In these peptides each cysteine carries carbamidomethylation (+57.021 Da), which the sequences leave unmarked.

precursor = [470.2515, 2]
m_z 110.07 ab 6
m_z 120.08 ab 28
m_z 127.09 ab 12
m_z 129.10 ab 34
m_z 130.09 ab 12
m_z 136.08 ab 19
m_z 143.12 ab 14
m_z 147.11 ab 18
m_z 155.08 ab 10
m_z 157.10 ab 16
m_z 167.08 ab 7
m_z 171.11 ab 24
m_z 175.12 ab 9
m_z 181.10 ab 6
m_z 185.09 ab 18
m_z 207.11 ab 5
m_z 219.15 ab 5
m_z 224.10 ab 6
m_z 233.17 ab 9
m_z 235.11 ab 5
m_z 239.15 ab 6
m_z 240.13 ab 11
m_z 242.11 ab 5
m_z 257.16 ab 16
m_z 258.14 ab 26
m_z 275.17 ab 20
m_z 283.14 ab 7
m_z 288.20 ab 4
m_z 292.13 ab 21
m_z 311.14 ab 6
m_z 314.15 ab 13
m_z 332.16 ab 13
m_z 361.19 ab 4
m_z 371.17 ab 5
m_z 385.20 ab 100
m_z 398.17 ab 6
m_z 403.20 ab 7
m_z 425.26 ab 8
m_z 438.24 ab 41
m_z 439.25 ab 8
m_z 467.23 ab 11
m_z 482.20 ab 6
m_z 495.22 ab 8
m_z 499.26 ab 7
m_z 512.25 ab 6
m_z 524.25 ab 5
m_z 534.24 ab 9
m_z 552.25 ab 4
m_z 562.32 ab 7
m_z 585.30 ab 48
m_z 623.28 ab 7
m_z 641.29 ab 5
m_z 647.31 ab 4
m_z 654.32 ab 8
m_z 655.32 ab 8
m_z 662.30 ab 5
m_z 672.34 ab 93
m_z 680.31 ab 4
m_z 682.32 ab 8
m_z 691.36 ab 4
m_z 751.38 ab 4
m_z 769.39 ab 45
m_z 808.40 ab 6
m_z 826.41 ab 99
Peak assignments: 147.11 y_1 +K | 275.17 y_2 +Q | 438.24 y_3 +Y | 585.30 y_4 +F | 672.34 y_5 +S | 769.39 y_6 +P | 385.20 y_6++ | 826.41 y_7 +G | 171.11 b_2 +IG | 129.10 y_1-H2O | 130.09 y_1-NH3 | 257.16 y_2-H2O | 258.14 y_2-NH3 | 654.32 y_5-H2O | 751.38 y_6-H2O | 808.40 y_7-H2O | 647.31 b_6-H2O | 143.12 a_2 | 127.09 internal GP-CO | 155.08 internal GP | 157.10 internal PS-CO | 167.08 internal PS-H2O | 185.09 internal PS | 207.11 internal SF-CO | 224.10 internal GPS-H2O | 235.11 internal SF | 242.11 internal GPS | 283.14 internal FY-CO | 292.13 internal YQ | 311.14 internal FY | 314.15 internal PSF-H2O | 332.16 internal PSF | 398.17 internal SFY | 495.22 internal PSFY | 623.28 internal PSFYQ | 120.08 immonium F | 136.08 immonium Y
Top hit: IGPSFYQK, near certain
Formula: C45H66N10O12 | Calculated mass: 938.4862 Da | Bonds covered: 7 of 7 | From protein: Transmembrane protease serine 12 (TMPRSS12, Q86WS5) | Neutral mass: 938.488 Da | Order taken from the database: none

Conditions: organism=Homo sapiens. How were the ions fragmented? By HCD.